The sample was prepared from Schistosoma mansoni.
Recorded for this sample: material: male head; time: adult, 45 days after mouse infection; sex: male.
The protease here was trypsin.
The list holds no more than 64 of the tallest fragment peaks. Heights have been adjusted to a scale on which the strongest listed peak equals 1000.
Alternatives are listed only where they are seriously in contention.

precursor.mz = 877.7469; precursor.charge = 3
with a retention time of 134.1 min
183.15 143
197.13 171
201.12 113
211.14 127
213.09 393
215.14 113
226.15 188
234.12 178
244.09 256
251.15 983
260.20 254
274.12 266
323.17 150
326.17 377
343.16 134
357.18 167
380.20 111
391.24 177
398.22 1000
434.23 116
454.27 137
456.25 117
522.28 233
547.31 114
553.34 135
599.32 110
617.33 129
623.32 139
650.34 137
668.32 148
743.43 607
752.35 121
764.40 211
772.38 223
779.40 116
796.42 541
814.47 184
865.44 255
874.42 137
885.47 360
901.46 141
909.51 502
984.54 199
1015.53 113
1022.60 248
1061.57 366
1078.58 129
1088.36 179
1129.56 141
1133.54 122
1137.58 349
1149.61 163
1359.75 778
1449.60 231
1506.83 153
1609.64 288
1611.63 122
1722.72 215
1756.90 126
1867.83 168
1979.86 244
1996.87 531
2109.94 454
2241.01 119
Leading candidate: KPDIVNEIIC[Carbamidomethyl]C[Carbamidomethyl]C[Carbamidomethyl]NNHEIMMLK
Chance of being right: 0.99
Precursor mass error: +1.6 ppm; Share of listed intensity explained: 41%; Cleavages seen: 14 of 20; Precursor neutral mass: 2630.219 Da
Labelled peaks: 260.20 (y2) | 391.24 (y3) | 522.28 (y4) | 764.40 (y6) | 901.46 (y7) | 1129.56 (y9) | 1449.60 (y11) | 1609.64 (y12) | 1722.72 (y13) | 226.15 (b2) | 454.27 (b4) | 553.34 (b5) | 796.42 (b7) | 909.51 (b8) | 1022.60 (b9) | 1867.83 (b15) | 1996.87 (b16) | 2109.94 (b17) | 2241.01 (b18) | 323.17 (b3-H2O) | 650.34 (b6-NH3) | 779.40 (b7-NH3) | 1979.86 (b16-NH3) | 326.17 (PDI internal) | 343.16 (VNE internal) | 357.18 (NEI internal) | 456.25 (IVNE internal)